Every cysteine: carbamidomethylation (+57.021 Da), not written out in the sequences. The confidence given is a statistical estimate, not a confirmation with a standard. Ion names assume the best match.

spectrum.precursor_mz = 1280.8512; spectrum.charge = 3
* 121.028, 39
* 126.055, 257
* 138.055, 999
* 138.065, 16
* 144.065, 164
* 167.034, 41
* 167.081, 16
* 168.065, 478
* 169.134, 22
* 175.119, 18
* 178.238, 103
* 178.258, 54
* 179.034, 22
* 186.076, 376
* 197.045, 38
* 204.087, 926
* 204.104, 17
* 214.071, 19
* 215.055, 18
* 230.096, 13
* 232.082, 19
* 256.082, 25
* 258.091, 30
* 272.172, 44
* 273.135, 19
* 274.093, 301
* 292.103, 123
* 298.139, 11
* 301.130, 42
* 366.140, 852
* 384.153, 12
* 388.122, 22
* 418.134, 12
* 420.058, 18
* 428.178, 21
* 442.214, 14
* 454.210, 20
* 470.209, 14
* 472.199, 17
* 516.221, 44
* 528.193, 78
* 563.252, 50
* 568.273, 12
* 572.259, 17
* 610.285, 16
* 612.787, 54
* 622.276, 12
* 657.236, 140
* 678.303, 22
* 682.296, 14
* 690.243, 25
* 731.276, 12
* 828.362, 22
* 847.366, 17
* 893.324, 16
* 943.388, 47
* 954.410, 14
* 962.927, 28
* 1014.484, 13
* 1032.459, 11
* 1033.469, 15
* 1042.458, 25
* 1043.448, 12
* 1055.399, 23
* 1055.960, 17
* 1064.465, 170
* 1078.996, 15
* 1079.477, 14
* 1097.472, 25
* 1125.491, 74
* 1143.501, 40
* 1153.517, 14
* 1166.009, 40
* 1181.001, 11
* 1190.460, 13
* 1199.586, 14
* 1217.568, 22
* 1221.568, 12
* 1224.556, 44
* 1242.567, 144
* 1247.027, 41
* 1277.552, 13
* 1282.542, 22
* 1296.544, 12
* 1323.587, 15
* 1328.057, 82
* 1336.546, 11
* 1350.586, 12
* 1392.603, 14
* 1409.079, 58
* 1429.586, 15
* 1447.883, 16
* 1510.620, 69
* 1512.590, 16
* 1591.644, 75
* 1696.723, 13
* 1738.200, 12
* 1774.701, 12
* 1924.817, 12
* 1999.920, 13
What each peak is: no assignments
Ranking: unknown
Precursor neutral mass: 3839.532 Da

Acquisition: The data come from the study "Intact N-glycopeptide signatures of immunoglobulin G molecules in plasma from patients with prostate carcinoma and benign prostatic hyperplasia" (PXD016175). Organism(s): Homo sapiens. Conditions of this sample: material: blood plasma, purified IgG; clinical group: prostate carcinoma; extract: HILIC N-glycopeptide enrichment. The protease used was trypsin. These are HCD spectra acquired on Orbitrap Fusion Lumos.